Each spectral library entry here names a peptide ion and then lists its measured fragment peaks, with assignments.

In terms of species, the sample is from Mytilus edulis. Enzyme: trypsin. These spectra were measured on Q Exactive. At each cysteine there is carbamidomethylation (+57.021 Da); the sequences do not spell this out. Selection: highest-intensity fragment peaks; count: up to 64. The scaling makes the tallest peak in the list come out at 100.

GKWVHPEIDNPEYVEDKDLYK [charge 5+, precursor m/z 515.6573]
- 186.123/30 b2
- 199.107/43
- 201.123/39
- 227.102/61
- 229.117/16
- 235.143/62
- 283.144/22
- 310.176/30 y2
- 372.202/20 b3
- 390.164/20 int(PEY)
- 415.744/23
- 417.716/26 b7^2
- 423.212/48 int(WVH)
- 423.270/17
- 446.723/23 y7-H2O^2
- 455.214/35 int(PEID)
- 466.897/37 y11^3
- 470.187/19
- 474.259/16 b8^2
- 489.240/24
- 502.336/27
- 505.266/19 y8^2
- 505.766/21 y8^2+i
- 531.772/42 b9^2
- 538.283/40 y4
- 552.235/26
- 569.256/29 int(PEIDN)
- 570.244/19
- 573.375/25
- 586.796/38 y9^2
- 587.272/18
- 588.792/67 b10^2
- 600.245/21
- 601.279/19
- 608.328/83 b5
- 617.365/25
- 620.348/18
- 642.311/40 y10-H2O^2
- 649.302/16
- 666.383/25 y5
- 667.378/25
- 681.830/20
- 700.325/17
- 720.331/34
- 724.378/29
- 750.332/17
- 781.407/49 y6
- 782.421/18
- 787.466/62
- 797.922/21
- 798.420/32
- 830.482/18
- 834.426/19 b7
- 845.452/50
- 861.358/17
- 874.351/16
- 877.420/34
- 892.433/26 y7-H2O
- 910.450/100 y7
- 974.443/20
- 991.462/22
- 992.455/29
- 1009.515/28 y8
- 1062.536/24 b9
ID confidence: 0.99

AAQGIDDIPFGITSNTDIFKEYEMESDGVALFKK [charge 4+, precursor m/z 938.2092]
- 271.139/30 b3
- 275.207/32 y2
- 276.170/41 int(FK)
- 282.144/20
- 285.118/38
- 302.149/95 int(PFG)
- 328.161/61 b4
- 344.145/34 int(IDD)
- 387.238/64
- 397.171/19
- 401.166/49 int(GIDD)
- 413.248/28 a5
- 415.235/35 int(IPFG)
- 422.275/49 y3
- 441.243/15 b5
- 486.257/23
- 498.270/16
- 511.212/25
- 512.197/46
- 516.284/27 int(PFGIT)
- 519.206/19
- 529.221/29
- 535.358/28 y4
- 606.396/58 y5
- 642.308/19
- 653.289/17 b7-H2O
- 671.298/39 b7
- 762.484/100 y7
- 766.369/21 b8-H2O
- 784.381/47 b8
- 877.515/30 y8
- 933.428/32
- 934.449/18
- 961.474/18
- 964.544/72 y9
- 989.492/43 y26^3
- 1017.511/16 y17^2
- 1036.486/17
- 1046.515/19
- 1075.549/22
- 1085.522/21 b11
- 1093.588/44 y10
- 1125.562/20 y19^2
- 1182.577/23 y20^2
- 1193.583/15
- 1217.576/19 y21-NH3^2
- 1224.628/65 y11
- 1226.090/39 y21^2
- 1226.597/70 y21^2+i
- 1268.115/25
- 1276.618/71 y22^2
- 1278.089/36
- 1335.641/18
- 1353.664/60 y12
- 1361.676/55 y24^2
- 1435.198/33 y25^2
- 1475.221/17 y26-NH3^2
- 1483.725/80 y26^2
- 1516.736/58 y13
- 1517.719/51
- 1645.777/60 y14
- 1773.869/29 y15
- 1920.945/36 y16
- 2205.961/15
ID confidence: 0.99